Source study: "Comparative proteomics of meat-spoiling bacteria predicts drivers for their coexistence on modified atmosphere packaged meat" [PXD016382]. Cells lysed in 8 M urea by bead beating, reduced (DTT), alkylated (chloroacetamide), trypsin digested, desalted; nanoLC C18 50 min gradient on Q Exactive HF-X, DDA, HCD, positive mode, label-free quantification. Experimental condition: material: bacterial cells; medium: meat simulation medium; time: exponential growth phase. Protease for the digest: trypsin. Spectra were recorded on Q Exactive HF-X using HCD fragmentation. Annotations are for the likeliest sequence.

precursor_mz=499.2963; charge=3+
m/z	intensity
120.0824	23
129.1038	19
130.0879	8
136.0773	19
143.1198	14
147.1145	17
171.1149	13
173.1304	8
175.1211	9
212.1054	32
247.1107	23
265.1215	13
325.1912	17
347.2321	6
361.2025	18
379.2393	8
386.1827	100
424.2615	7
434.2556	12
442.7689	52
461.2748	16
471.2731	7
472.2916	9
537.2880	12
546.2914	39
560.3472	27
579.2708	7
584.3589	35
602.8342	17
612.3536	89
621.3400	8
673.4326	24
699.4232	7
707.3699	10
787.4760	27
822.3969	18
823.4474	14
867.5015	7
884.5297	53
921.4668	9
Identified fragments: 129.10 [y1-H2O], 130.09 [y1-NH3], 147.11 [y1], 212.11 [PN internal], 325.19 [IPN internal], 347.23 [y3], 386.18 [b3], 424.26 [PNLV internal], 434.26 [y8-NH3++], 442.77 [y8++], 461.27 [y4], 560.35 [y5], 584.36 [a5], 612.35 [b5], 673.43 [y6], 787.48 [y7], 823.45 [b7], 867.50 [y8-NH3], 884.53 [y8]
Proposed peptide: RNDLIPNLVNTVK
Assignment confidence: 0.99
PTMs: none
Molecular formula: C65H114N20O20
Explained intensity: 66%
Order not shown by the fragments: R1-D3, T11-V12